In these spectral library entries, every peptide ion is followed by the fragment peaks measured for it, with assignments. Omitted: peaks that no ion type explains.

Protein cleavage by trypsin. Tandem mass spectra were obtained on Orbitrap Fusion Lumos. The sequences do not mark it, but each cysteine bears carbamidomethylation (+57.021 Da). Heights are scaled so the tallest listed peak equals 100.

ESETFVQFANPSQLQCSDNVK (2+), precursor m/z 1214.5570
102.054 6 a1
120.081 10 imm. F
130.085 5 y1-17
147.112 7 y1
199.071 8 b2-18
219.148 6 int(FV-28)
221.129 8 int(TF-28)
228.133 11 int(VQ)
246.181 5 y2
247.144 5 int(FV)
249.123 21 int(TF)
313.150 8 int(PSQ)
328.113 11 b3-18
346.127 8 b3
360.223 8 y3
375.203 9 int(FVQ)
426.235 10 int(PSQL)
429.163 35 b4-18
447.179 20 b4
465.199 6 int(SETF)
475.254 6 y4
562.284 15 y5
576.225 24 b5-18
594.240 8 b5
675.294 9 b6-18
693.314 10 b6
722.312 45 y6
833.340 16 y7-17
850.376 20 y7
963.454 33 y8
1258.568 19 y11-17
1275.600 100 y11
1389.640 25 y12
1460.668 22 y13
Assignment confidence: 99%

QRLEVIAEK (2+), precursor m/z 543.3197
102.055 4 imm. E
129.102 11 y1-18
130.086 9 y1-17
147.113 18 y1
201.087 2 int(AE)
258.144 11 y2-18
268.138 2 b2-17
276.155 8 y2
285.167 1 b2
313.684 2 b5^2
347.191 11 y3
460.274 3 y4
527.292 9 b4
534.314 9 precursor-18^2
559.344 2 y5
598.367 2 a5
609.338 2 b5-17
626.361 22 b5
711.450 8 a6
721.430 1 b6-18
722.425 2 b6-17
739.444 24 b6
782.487 9 a7
792.472 1 b7-18
793.459 2 b7-17
801.469 2 y7
810.482 28 b7
911.528 10 a8
921.511 2 b8-18
922.505 2 b8-17
939.524 25 b8
1085.629 100 precursor
Assignment confidence: 99%

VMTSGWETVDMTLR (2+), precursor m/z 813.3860
104.053 6 imm. M
159.091 22 imm. W
161.092 5 int(TS-28)
171.076 7 int(TS-18)
175.119 21 y1
189.087 4 int(TS)
203.121 77 a2
205.100 4 int(MT-28)
215.085 3 int(MT-18)
228.098 9 int(TSG-18)
231.116 37 b2
233.095 8 int(MT)
244.108 9 int(GW)
246.108 2 int(TSG)
271.175 3 y2-17
288.203 5 y2
314.153 6 b3-18
316.129 2 int(WE)
331.141 6 int(SGW)
332.164 9 b3
373.147 3 int(GWE)
389.250 8 y3
401.186 4 b4-18
417.178 2 int(WET)
432.187 5 int(TSGW)
458.207 4 b5-18
520.291 58 y4
618.292 3 y5-17
634.302 2 a6
635.317 35 y5
644.281 4 b6-18
662.292 3 b6
734.385 26 y6
804.380 3 precursor-18^2
817.421 3 y7-18
818.413 3 y7-17
835.432 84 y7
946.462 18 y8-18
964.474 100 y8
1132.534 2 y9-18
1150.552 47 y9
1207.575 70 y10
1276.586 3 y11-18
1294.606 67 y11
1377.636 6 y12-18
1395.655 66 y12
1526.695 4 y13
Assignment confidence: 99%

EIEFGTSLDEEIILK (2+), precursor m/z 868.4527
102.055 30 a1
120.081 38 imm. F
129.102 29 y1-18
130.086 8 y1-17
147.112 20 y1
215.138 100 a2
225.123 31 b2-18
243.134 33 b2
260.196 20 y2
354.166 21 b3-18
372.175 33 b3
373.281 21 y3
374.120 17 int(DEE)
486.364 21 y4
487.206 15 int(LDEE)
615.402 9 y5
744.457 16 y6
859.477 27 y7
972.562 15 y8
1059.581 47 y9
1217.672 42 y11
1364.725 20 y12
Assignment confidence: 99%